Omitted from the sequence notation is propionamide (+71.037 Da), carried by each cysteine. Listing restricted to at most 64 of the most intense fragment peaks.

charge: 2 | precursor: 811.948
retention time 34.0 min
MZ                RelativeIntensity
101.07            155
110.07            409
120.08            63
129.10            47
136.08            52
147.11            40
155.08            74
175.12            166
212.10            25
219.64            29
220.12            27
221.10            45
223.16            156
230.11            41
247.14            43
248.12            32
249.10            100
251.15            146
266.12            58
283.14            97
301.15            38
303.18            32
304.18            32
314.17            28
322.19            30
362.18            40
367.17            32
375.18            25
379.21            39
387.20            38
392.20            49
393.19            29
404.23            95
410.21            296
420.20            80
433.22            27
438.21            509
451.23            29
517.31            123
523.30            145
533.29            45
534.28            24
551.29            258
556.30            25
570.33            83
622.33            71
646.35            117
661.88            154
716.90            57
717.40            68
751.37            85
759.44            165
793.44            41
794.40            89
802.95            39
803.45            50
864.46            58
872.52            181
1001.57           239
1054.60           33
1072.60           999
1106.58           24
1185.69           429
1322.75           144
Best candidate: ATQHIAEIIEITQR
How sure: near certain
Competing matches: none
Matched intensity: 86%
Matched peaks: immonium Q (101.07), immonium H (110.07), b2-H2O+ (155.08), y1+ (175.12), int. TQ-H2O (212.10), int. HI-CO (223.16), int. TQ (230.11), int. HI (251.15), int. QH (266.12), b3-H2O+ (283.14), b3+ (301.15), y2+ (303.18), int. IAE (314.17), int. HIA (322.19), int. TQH (367.17), int. QHI (379.21), y3-NH3+ (387.20), y3+ (404.23), a4+ (410.21), b4-H2O+ (420.20), b4+ (438.21), int. HIAE (451.23), y4+ (517.31), a5+ (523.30), b5+ (551.29), b6+ (622.33), y5+ (646.35), y11++ (661.88), y12-H2O++ (716.90), y12-H2O++ iso1 (717.40), b7+ (751.37), y6+ (759.44), precursor-H2O++ (802.95), precursor-H2O++ iso1 (803.45), b8+ (864.46), y7+ (872.52), y8+ (1001.57), y9-H2O+ (1054.60), y9+ (1072.60), b10+ (1106.58), y10+ (1185.69), y11+ (1322.75)

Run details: Digestion of the proteins employed trypsin. What were the spectra measured on? Q Exactive.